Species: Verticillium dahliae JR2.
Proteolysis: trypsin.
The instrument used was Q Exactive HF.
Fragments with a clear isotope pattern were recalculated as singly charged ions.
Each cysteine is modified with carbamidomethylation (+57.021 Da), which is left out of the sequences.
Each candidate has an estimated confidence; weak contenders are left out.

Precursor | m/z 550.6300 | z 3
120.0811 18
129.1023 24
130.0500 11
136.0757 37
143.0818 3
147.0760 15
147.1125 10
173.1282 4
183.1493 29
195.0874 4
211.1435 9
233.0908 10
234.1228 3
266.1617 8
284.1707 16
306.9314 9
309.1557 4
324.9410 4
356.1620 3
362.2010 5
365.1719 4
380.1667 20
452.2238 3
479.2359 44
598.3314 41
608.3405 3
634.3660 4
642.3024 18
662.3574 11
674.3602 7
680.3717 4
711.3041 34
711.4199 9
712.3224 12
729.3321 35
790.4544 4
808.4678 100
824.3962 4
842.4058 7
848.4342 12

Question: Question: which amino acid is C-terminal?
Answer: Lysine (K).

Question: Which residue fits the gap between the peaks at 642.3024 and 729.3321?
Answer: The gap amounts to 87.0297; the matching residue is serine (S) at residue mass 87.0320.

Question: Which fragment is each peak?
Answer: 147.11 = y1 +K, 284.17 = y2 +H, 598.33 = y6, 711.42 = y7 +L, 808.47 = y8 +P, 195.09 = b2 +HG, 380.17 = b4 +GQ, 479.24 = b5 +V, 642.30 = b6 +Y, 729.33 = b7 +S, 365.17 = b7^2, 842.41 = b8 +I, 129.10 = y1-H2O, 266.16 = y2-H2O, 790.45 = y8-H2O, 356.16 = b7-H2O^2, 824.40 = b8-H2O, 183.15 = int. IP-CO, 211.14 = int. IP, 136.08 = Y immonium

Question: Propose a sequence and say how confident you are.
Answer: HGGQVYSIPLGGSLHK (99%)

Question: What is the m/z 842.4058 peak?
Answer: m/z: 842.4058 | Ion: b8 | Description: the first 8 residues (HGGQVYSI), charge 1+

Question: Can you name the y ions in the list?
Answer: y1, y2, y6, y7 and y8.